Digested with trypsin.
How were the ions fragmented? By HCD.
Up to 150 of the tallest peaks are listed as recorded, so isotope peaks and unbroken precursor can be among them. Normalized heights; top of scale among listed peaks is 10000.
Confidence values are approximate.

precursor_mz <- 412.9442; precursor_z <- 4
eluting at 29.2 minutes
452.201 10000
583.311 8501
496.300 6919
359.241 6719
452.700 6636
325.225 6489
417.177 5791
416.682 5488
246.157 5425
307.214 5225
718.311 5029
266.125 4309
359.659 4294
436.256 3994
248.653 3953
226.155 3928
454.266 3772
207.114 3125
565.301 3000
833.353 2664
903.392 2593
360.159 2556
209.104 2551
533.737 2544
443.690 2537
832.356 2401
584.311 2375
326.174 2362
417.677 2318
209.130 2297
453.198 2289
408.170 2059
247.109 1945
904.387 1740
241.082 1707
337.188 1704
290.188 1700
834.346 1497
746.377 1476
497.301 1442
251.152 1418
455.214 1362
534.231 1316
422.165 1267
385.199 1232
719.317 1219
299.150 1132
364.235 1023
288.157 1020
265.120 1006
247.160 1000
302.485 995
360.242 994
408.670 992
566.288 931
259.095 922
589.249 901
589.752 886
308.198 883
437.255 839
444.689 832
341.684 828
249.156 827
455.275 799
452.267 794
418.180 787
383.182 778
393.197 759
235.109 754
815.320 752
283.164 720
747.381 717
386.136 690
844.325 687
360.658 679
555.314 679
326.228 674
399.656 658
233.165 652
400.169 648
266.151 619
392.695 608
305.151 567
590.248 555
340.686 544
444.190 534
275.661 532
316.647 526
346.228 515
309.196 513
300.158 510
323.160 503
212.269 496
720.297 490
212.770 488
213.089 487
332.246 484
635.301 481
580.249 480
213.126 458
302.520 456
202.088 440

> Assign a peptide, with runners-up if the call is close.
KPVEEYANC[+119.0041]HLAR
Confidence: 90%

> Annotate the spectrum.
y7++: 452.201
b5+: 583.311
y4+: 496.300
y3+: 359.241
y7++ isotope: 452.700
b3+: 325.225
y6++: 416.682
y2+: 246.157
b3-H2O+: 307.214
y5+: 718.311
y5++: 359.659
b4-H2O+: 436.256
y4++: 248.653
b2+: 226.155
b4+: 454.266
int(YA-CO): 207.114
b5-H2O+: 565.301
y7+: 903.392
y5++ isotope: 360.159
y8++: 533.737
y7-NH3++: 443.690
y6+: 832.356
b5+ isotope: 584.311
int(PVE): 326.174
b2-NH3+: 209.130
y7++ 2nd isotope: 453.198
y6-NH3++: 408.170
int(EE-H2O): 241.082
b6+: 746.377
y4+ isotope: 497.301
int(HL): 251.152
int(PVEE): 455.214
y5+ isotope: 719.317
y2+ isotope: 247.160
y3+ isotope: 360.242
y6-NH3++ isotope: 408.670
b5-NH3+: 566.288
int(EE): 259.095
y9-H2O++: 589.249
y9-H2O++ isotope: 589.752
b3-NH3+: 308.198
b4-H2O+ isotope: 437.255
y4++ isotope: 249.156
int(YA): 235.109
b6+ isotope: 747.381
y5++ 2nd isotope: 360.658
a5+: 555.314
b3+ isotope: 326.228
y7-NH3++ isotope: 444.190

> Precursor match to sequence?
Taking 412.9447 as the calculated m/z, the error equals -1.2 ppm.

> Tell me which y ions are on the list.
y2, y3, y4, y5, y6, y7 and y8.